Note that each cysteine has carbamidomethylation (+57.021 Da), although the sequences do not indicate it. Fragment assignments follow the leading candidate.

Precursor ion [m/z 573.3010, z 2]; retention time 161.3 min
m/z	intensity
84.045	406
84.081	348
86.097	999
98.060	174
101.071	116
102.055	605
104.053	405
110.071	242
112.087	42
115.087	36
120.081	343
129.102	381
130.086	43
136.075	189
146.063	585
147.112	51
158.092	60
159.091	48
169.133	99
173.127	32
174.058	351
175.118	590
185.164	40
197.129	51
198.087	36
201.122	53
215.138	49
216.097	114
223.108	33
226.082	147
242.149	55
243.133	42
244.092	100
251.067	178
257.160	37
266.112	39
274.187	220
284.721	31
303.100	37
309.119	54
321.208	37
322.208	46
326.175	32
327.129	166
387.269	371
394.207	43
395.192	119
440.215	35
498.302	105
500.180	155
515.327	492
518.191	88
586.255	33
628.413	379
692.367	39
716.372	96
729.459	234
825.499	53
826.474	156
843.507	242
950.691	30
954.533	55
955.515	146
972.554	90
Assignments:
m/z 175.118: y1
m/z 274.187: y2
m/z 387.269: y3
m/z 515.327: y4
m/z 628.413: y5
m/z 729.459: y6
m/z 843.507: y7
m/z 972.554: y8
m/z 174.058: b1
m/z 303.100: b2
m/z 518.191: b4
m/z 158.092: y1-NH3
m/z 257.160: y2-NH3
m/z 498.302: y4-NH3
m/z 825.499: y7-H2O
m/z 826.474: y7-NH3
m/z 954.533: y8-H2O
m/z 955.515: y8-NH3
m/z 500.180: b4-H2O
m/z 146.063: a1
m/z 197.129: internal TL-H2O
m/z 198.087: internal NT-H2O
m/z 215.138: internal TL
m/z 216.097: internal NT
m/z 226.082: internal EN-H2O
m/z 242.149: internal LQ
m/z 244.092: internal EN
m/z 84.045: E-H2O immonium
m/z 86.097: L/I immonium
m/z 101.071: Q immonium
m/z 102.055: E immonium
m/z 104.053: M immonium
m/z 112.087: R-NH3 immonium
Match: [+42.0106]-MENTLQLVR - confident, 99%
Modified residues: acetylation on the N-terminus
Elemental formula: C48H84N14O16S
Explained intensity: 71%
Source protein: ATP-dependent (S)-NAD(P)H-hydrate dehydratase (NAXD, Q8IW45)
Location: 50-58
Order not shown by the fragments: none

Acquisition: organism=Homo sapiens. The sample: material: colon mucosa biopsy (sigmoid); clinical group: ulcerative colitis (non-inflamed tissue); method: nanoLC C18, Q Exactive Plus, positive DDA, label-free. Precursor fragmentation: HCD.